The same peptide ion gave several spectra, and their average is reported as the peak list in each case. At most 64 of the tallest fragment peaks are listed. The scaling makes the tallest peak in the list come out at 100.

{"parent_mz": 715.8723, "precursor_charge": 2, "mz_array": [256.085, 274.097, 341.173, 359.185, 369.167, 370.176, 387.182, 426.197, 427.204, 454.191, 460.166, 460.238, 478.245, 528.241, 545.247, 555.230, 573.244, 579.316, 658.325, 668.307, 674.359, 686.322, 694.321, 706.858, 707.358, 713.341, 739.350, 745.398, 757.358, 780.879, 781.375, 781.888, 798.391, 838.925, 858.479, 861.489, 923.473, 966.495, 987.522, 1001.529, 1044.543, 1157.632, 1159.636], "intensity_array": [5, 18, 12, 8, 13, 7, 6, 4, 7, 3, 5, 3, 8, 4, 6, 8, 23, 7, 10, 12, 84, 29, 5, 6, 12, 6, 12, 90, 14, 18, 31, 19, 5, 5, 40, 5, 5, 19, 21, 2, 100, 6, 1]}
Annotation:
ion	m/z
y4	478.25
y6 +PV	674.36
y7 +A	745.40
y8 +L	858.48
y9 +E	987.52
y10 +G	1044.54
y11 +I	1157.63
y11++	579.32
b3 +GDT	274.10
b4 +I	387.18
b6 +GE	573.24
b7 +L	686.32
b8 +A	757.36
y4-H2O	460.24
b3-H2O	256.09
b4-H2O	369.17
b5-H2O	426.20
b6-H2O	555.23
b7-H2O	668.31
b8-H2O	739.35
a4	359.19
a6	545.25
a7	658.33
precursor-H2O++	706.86
precursor-NH3++	707.36
b4-H2O isotope	370.18
Leading candidate: GDTIGELAPVETTK
Estimated confidence: 99%
Modifications: none
Formula: C61H103N15O24
Order not fixed by the main ion series: G1-T3, P9-V10, E11-K14

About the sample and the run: Source species: Zea mays. MS2 fragmentation method: CID.